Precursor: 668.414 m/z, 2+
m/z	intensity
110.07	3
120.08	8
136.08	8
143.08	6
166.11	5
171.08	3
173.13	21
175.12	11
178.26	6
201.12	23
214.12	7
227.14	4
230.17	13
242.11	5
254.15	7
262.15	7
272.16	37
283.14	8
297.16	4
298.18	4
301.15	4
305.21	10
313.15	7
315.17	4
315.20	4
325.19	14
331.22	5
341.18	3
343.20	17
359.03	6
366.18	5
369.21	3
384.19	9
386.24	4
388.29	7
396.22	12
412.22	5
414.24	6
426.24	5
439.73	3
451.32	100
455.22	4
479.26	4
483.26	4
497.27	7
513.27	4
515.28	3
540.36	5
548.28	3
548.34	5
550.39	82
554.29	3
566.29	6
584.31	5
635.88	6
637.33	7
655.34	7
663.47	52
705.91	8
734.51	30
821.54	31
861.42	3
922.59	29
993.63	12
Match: SIAAATSALVK(tmtpro)
Probability: 0.99
Formula: C53[13C]7H107N13[15N]2O18
Matched intensity: 71%
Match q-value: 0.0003
Measured neutral mass: 1334.813 Da
Stretches of unproven order: S1-I2
Identified fragments: y(1) (451.32), y(2) (550.39), y(3) (663.47), b(3) (272.16), y(5) (821.54), y(4) (734.51), y(6) (922.59), b(2) (201.12), a(2) (173.13), b(4) (343.20), b(4)-H2O (325.19), b(5)-H2O (396.22), y(7) (993.63), whole tag (305.21), b(6)-H2O (497.27), b(3)-H2O (254.15), internal AAA (214.12), b(8)-H2O (655.34), internal AA (143.08), b(5) (414.24), b(7)-H2O (584.31), internal AAAT (315.17), a(5) (386.24), a(4) (315.20), b(6) (515.28)

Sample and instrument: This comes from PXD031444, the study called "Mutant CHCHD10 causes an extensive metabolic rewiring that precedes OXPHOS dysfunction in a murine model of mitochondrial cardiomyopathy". Species of origin: Mus musculus. The sample: material: heart. The proteins underwent trypsin digestion. Fragmentation: HCD; instrument: Orbitrap Fusion Lumos.